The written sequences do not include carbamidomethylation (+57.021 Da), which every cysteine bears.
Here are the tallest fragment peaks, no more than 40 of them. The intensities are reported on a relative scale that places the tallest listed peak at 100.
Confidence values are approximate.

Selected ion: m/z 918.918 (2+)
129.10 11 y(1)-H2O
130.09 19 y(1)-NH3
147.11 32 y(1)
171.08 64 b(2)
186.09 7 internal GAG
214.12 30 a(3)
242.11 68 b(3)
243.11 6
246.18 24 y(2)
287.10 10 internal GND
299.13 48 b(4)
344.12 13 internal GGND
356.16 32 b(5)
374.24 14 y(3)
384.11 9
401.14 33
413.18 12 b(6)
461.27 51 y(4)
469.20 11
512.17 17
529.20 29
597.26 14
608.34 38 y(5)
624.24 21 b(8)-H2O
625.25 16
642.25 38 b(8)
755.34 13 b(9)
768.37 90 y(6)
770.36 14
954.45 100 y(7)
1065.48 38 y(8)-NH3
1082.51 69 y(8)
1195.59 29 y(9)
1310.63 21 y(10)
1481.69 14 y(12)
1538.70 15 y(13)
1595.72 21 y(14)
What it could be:
  [Acetyl]-AGAGGGNDIQWCFSQVK | 0.99
Mods: acetylation on the N-terminus
Chemical formula: C79H117N23O26S
Explained intensity: 86%
Bond coverage: 15 of 16
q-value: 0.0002
Protein match: Serine/threonine-protein phosphatase 2A 55 kDa regulatory subunit B alpha isoform (PPP2R2A, P63151)
Species: Homo sapiens
Observed mass: 1835.821 Da
Order not shown by the fragments: A1-G2

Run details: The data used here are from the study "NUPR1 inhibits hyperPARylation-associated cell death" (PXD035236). This one is from Homo sapiens. Sample conditions: strain: MiaPaCa-2; material: cell lysate immunoprecipitate; treatment: control (complete DMEM); time: 24 h; extract: anti-GFP immunoprecipitation (GFP-Trap). For digestion, trypsin was used. Mass spectrometer: Q Exactive Plus. Fragmentation method: HCD.